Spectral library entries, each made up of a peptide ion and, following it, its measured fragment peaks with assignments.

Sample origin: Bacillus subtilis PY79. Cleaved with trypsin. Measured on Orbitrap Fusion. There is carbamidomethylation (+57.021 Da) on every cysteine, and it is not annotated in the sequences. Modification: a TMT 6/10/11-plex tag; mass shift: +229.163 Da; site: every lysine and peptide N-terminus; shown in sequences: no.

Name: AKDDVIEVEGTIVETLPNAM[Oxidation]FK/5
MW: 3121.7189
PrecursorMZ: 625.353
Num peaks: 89
102.055 31 immonium E
110.072 10
120.081 22 immonium F
138.055 15
167.082 15
169.061 16
185.165 14
187.145 25 internal TI-CO
195.077 16
201.124 32 internal EV-CO
212.104 64 internal PN
213.088 25
215.140 10 internal TI
226.156 14
229.119 61 internal EV
230.171 70 whole tag
238.119 10
252.099 11
254.151 14
259.270 160
270.109 11
283.141 38 internal PNA
286.141 11 internal VEG
312.156 45 internal VET-H2O
321.157 13
326.172 12
330.167 36 internal VET
367.209 13
369.178 12
376.277 149 y(1)
416.272 13
425.241 13
430.177 14 internal PNAM[Oxidation]
444.263 14
493.801 11
523.346 218 y(2)
550.344 11
558.311 15
563.341 18
606.383 90 y(3)-CH4SO
614.862 22
664.394 14
670.382 66 y(3)
677.421 75 y(4)-CH4SO
692.384 80
731.393 15
741.419 50 y(4)
773.496 88 b(3)
791.463 46 y(5)-CH4SO
802.434 15
805.468 20
855.462 18 y(5)
866.431 18
871.492 57 b(4)-NH3
888.517 616 b(4)
892.499 14
935.491 34 y(6)-NH3
952.515 259 y(6)
959.592 15 a(5)
987.590 300 b(5)
1007.527 48
1065.599 15 y(7)
1071.584 16
1072.688 73
1100.673 329 b(6)
1136.569 21
1185.729 13
1201.719 100 a(7)
1229.717 999 b(7)
1282.781 18
1300.792 36 a(8)
1310.777 15 b(8)-H2O
1328.785 344 b(8)
1429.833 21 a(9)
1439.817 15 b(9)-H2O
1457.823 268 b(9)
1496.839 14 b(10)-H2O
1514.851 226 b(10)
1569.894 13
1571.881 54
1579.880 16
1587.904 49 a(11)
1597.883 309 b(11)-H2O
1615.898 104 b(11)
1664.967 22
1682.977 244
1710.973 47 b(12)-H2O
1810.048 16 b(13)-H2O
1874.023 14
Certainty: firm

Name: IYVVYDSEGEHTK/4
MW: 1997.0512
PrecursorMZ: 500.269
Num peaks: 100
102.055 95 immonium E
110.072 380 immonium H
120.081 131
136.076 377 immonium Y
171.077 61
173.057 91
175.120 74
176.160 63
178.232 40
197.129 42
199.181 40
200.050 300
209.104 37
215.140 39
230.171 662 whole tag
248.182 103
259.268 999
286.141 40
291.695 41
296.100 53
313.245 72
315.261 115 a(1)
331.219 39
343.101 127
343.256 329 b(1)
372.246 42
373.278 74
376.277 754 y(1)
388.276 40
400.277 55
400.728 54 y(5)^2
401.236 163
401.273 461
409.185 41
412.277 47
430.288 328
433.299 97
445.263 44
447.315 213
457.298 49
472.310 245
472.349 77
473.330 44
475.346 77
477.325 387 y(2)
487.310 66
489.362 138
505.320 76
506.320 551 b(2)
514.357 188
558.348 57
574.342 61
577.395 87 a(3)
584.370 108
585.393 65
596.373 111 y(3)-H2O
600.394 48
601.354 37
605.389 493 b(3)
610.379 57
614.385 251 y(3)
616.388 45
628.389 121
631.364 464
631.447 75
660.379 63
686.418 124
687.425 213
702.437 138
704.457 145 b(4)
714.438 117
730.433 291
760.490 58
773.536 61
782.434 58 y(5)-H2O
799.509 39
800.447 46 y(5)
800.510 158
815.450 79
856.500 44
886.486 47
898.524 80
962.550 137
1000.536 83
1012.520 126
1016.525 151 y(7)
1099.449 72
1099.609 282
1113.546 85 y(8)-H2O
1131.552 140 y(8)
1141.550 139
1170.648 258
1256.577 264
1259.617 82
1283.731 138
1294.617 130 y(9)
1369.661 125
1412.775 103
1470.712 47
1483.816 76
Certainty: firm

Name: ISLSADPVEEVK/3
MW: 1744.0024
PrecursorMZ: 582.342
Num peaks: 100
101.071 37
102.055 91 immonium E
110.072 334
116.071 28
120.081 154
136.076 262
169.134 193
175.119 64
176.160 67
178.231 30
187.072 28
188.160 34
197.129 79
201.124 27
214.119 44
230.171 453 whole tag
232.141 79
241.083 38
248.182 187
253.094 113
259.270 999
315.261 97 a(1)
326.172 59 internal PVE
327.204 47
329.240 53
343.108 38
343.256 202 b(1)
347.169 33
371.103 75
376.277 567 y(1)
416.272 41
425.151 33
430.288 84 b(2)
442.178 28
456.340 61
458.274 64
473.331 57
475.346 270 y(2)
477.325 53
489.362 50
490.324 45
497.295 47
502.263 29
515.378 31 a(3)
522.273 66
543.373 108 b(3)
545.315 160
561.343 45
574.332 70
585.383 166
591.373 28
604.389 184 y(3)
605.352 114
612.394 105 b(4)-H2O
621.338 146
630.405 151 b(4)
646.363 40
647.342 28
662.374 87
674.358 163
683.432 59 b(5)-H2O
685.336 80
691.385 66
701.442 100 b(5)
707.396 36
708.398 69
713.443 53
715.423 72 y(4)-H2O
718.469 29
721.411 104
731.395 50
733.432 371 y(4)
749.406 249
768.407 207
774.422 62
790.558 36
798.459 40 b(6)-H2O
799.472 43
802.417 246
816.469 980 b(6)
832.405 65
832.501 49 y(5)
843.486 33
846.620 46
866.465 28
881.491 66
884.475 148
894.458 43
912.470 132
915.502 62
956.526 33
963.551 32
989.531 53
1006.549 93
1076.676 35
1142.634 39
1248.725 98
1270.667 31 b(10)
1286.736 32
1745.967 29
Certainty: firm

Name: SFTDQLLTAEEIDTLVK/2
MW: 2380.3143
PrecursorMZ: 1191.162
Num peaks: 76
101.071 11 immonium Q
110.071 10
120.081 29 immonium F
136.076 17
175.119 14
176.160 50
178.235 37
188.160 48
197.129 17 internal LT-H2O
199.199 12
215.140 12 internal LT
226.119 14
230.171 338 whole tag
244.094 17 internal DQ
248.182 26
259.093 17 internal EE
259.268 999
289.208 37 a(1)
299.192 12
302.135 14 internal TAE
312.156 14
317.203 120 b(1)
317.259 11
330.130 10 internal AEE
345.141 12 internal TDQ
376.277 278 y(1)
386.261 11
431.178 16 internal TAEE
436.277 66 a(2)
446.261 10 b(2)-H2O
461.249 20
464.272 88 b(2)
475.346 137 y(2)
537.326 24 a(3)
544.262 11
559.308 20
565.320 59 b(3)
568.316 13
582.347 12
583.332 13
588.430 58 y(3)
608.362 24
636.320 16
645.453 10
662.336 33 b(4)-H2O
679.349 15
680.347 542 b(4)
689.478 186 y(4)
697.375 64
780.411 92 a(5)
790.393 14 b(5)-H2O
804.506 71 y(5)
808.406 419 b(5)
893.495 90 a(6)
903.479 20 b(6)-H2O
917.589 33 y(6)
921.491 305 b(6)
1002.476 10
1006.578 29 a(7)
1034.574 145 b(7)
1036.514 14
1046.635 22 y(7)
1091.604 24
1107.634 10 a(8)
1117.611 64 b(8)-H2O
1135.620 72 b(8)
1157.664 11 y(8)-H2O
1175.675 26 y(8)
1182.158 13 p-H2O^2
1188.647 30 b(9)-H2O
1206.660 25 b(9)
1246.712 29 y(9)
1335.703 34 b(10)
1347.760 55 y(10)
1460.837 17 y(11)
1464.743 22 b(11)
Certainty: firm

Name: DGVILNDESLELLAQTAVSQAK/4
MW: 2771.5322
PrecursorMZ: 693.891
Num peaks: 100
101.071 47 immonium Q
102.055 60 immonium E
110.071 43
120.081 142
136.076 86
143.118 25
173.092 29 internal TA
173.129 64 internal SL-CO
175.119 28
176.160 28
183.149 26
185.092 26
185.129 27 internal LA
197.129 36
199.072 40 internal ES-H2O
199.181 33 internal IL-CO
200.103 41 internal AQ
201.124 69 internal SL
212.103 58
213.087 45
215.139 49 internal LE-CO
216.098 53 internal SQ
217.082 35 internal ES
227.176 39 internal IL
228.135 42 internal LN
230.078 62 internal ND
230.171 247 whole tag
243.134 119 internal LE
245.077 45 internal DE
248.181 73
259.268 664
283.141 97 internal AQT-H2O
301.151 44 internal AQT
312.156 28 internal ESL-H2O
313.188 25 internal LAQ
314.099 66
326.135 24
330.167 56 internal ESL
338.208 25 internal LEL-H2O
343.162 75 internal LND
345.198 27 b(1)
354.178 30
356.219 39 internal LEL
359.121 30 internal NDE
376.277 621 y(1)
386.261 36
402.220 69 b(2)
403.157 28
427.184 29
428.142 29
447.314 739 y(2)
459.220 34
463.309 47
473.293 119 a(3)
489.362 30
492.295 30
499.346 70
501.289 546 b(3)
546.383 103
557.361 57 y(3)-H2O
558.347 95 y(3)-NH3
575.373 206 y(3)
586.378 82 a(4)
604.389 24
612.430 76
614.373 999 b(4)
644.394 26 y(4)-H2O
645.379 51 y(4)-NH3
657.381 40
662.406 761 y(4)
687.390 29
727.458 523 b(5)
741.473 252
743.469 31 y(5)-H2O
745.393 24
748.421 25
761.474 307 y(5)
808.477 33
832.512 183 y(6)
840.541 56
841.502 239 b(6)
909.526 31
915.506 25
925.456 27
933.560 204 y(7)
954.584 44
956.528 388 b(7)
1044.592 27 y(8)-NH3
1061.478 32
1061.619 70 y(8)
1085.571 234 b(8)
1132.656 94 y(9)
1137.568 86
1154.593 511 b(9)-H2O
1172.604 302 b(9)
1239.679 46
1267.679 80 b(10)-H2O
1285.688 32 b(10)
1396.714 67 b(11)-H2O
1414.732 142 b(11)
Certainty: firm